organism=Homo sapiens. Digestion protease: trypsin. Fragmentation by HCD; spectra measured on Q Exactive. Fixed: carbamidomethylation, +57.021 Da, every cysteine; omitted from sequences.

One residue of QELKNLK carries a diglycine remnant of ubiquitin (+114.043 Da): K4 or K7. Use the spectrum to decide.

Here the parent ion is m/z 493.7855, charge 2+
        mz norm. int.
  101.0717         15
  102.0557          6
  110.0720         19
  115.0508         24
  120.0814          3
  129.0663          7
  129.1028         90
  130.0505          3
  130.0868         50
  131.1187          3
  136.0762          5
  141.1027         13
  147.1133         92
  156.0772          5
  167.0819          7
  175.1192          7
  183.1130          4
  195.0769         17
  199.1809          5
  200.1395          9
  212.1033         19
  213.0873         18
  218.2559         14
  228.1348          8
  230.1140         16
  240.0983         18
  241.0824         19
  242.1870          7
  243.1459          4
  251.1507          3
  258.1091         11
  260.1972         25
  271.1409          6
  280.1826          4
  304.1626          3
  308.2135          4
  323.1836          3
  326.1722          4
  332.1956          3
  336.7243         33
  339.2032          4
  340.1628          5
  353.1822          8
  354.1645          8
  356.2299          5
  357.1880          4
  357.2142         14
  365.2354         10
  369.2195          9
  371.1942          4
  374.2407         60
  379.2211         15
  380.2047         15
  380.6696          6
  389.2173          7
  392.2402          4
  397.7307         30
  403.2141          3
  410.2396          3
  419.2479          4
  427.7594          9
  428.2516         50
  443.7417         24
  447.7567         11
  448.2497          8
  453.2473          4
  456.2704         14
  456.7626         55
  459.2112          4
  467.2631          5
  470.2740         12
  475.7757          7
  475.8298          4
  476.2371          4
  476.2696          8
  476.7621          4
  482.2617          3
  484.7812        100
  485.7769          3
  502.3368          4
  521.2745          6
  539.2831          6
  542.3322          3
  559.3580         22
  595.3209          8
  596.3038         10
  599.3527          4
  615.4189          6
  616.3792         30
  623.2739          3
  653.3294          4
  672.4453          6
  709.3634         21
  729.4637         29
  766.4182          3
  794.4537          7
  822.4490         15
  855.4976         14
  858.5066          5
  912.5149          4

The peptide is QELK[GG]NLK, with the modification on K4. y1 at 147.1133 and y2 at 260.1972: consistent with K4, not with K7.

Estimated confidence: confident, 99%
Ions assigned: 147.1133 = y1, 260.1972 = y2, 374.2407 = y3, 616.3792 = y4, 729.4637 = y5, 365.2354 = y5(2+), 858.5066 = y6, 258.1091 = b2, 371.1942 = b3, 129.1028 = y1-H2O, 130.0868 = y1-NH3, 242.1870 = y2-H2O, 356.2299 = y3-H2O, 357.2142 = y3-NH3, 599.3527 = y4-NH3, 240.0983 = b2-H2O, 241.0824 = b2-NH3, 353.1822 = b3-H2O, 354.1645 = b3-NH3, 595.3209 = b4-H2O, 596.3038 = b4-NH3, 709.3634 = b5-H2O, 822.4490 = b6-H2O, 101.0717 = a1, 230.1140 = a2, 484.7812 = prec-H2O(2+), 200.1395 = int(NL-CO), 228.1348 = int(NL), 357.1880 = int(K[GG]N), 470.2740 = int(LK[GG]N), 102.0557 = E immonium